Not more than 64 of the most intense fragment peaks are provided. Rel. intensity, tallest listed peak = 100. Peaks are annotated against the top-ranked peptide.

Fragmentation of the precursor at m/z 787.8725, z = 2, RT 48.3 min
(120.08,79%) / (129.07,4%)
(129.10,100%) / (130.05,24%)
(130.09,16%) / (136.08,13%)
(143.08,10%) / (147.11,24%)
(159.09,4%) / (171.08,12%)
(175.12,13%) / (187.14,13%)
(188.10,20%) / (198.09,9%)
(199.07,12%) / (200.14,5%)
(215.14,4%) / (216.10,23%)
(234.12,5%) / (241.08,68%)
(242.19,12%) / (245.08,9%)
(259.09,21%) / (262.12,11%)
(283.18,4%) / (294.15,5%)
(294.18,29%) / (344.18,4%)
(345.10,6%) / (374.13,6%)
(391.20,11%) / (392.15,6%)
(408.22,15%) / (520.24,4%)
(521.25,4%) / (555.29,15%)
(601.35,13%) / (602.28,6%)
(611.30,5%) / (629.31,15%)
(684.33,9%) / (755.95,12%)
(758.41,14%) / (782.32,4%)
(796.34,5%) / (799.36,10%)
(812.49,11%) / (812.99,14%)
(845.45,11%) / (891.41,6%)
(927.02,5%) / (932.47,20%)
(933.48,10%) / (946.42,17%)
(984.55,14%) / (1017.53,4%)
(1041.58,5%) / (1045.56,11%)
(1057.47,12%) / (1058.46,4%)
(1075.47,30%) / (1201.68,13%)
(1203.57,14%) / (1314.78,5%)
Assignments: y1 147.11, y2 294.18, y3 408.22, y4 555.29, y5 684.33, y6 799.36, y8 1075.47, y9 1203.57, y9++ 602.28, b1 130.05, b2 259.09, b5 629.31, b7 891.41, y1-H2O 129.10, y1-NH3 130.09, y3-NH3 391.20, y8-H2O 1057.47, y8-NH3 1058.46, b2-H2O 241.08, b5-H2O 611.30, a3 344.18, internal-FN-CO 234.12, internal-LK 242.19, internal-DE 245.08, internal-FN 262.12, internal-EFD-H2O 374.13, internal-EFD 392.15, internal-KEFD 520.24, F immonium 120.08
Peptide matches:
1) [Acetyl]-SELKEFDEFNFK | firm
Modifications: acetylation on the N-terminus | Precursor error: +0.3 ppm | Explained intensity: 62% | Bond coverage: 11 of 11 | Protein's organism: Plasmodium falciparum | Residues whose order the peaks leave open: none

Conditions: Sample from Plasmodium falciparum 3D7. The sample: material: infected red blood cells, mid-trophozoite stage; genotype: PTP7-GFP endogenous tag; treatment: GFP-Trap pull-down of PTP7-GFP; time: mid-trophozoite stage; medium: RPMI 1640 with human serum and AlbuMAX II, human red blood cells; extract: co-immunoprecipitation eluate (GFP-Trap). Protease: trypsin. The experiment used Q Exactive HF as its mass spectrometer.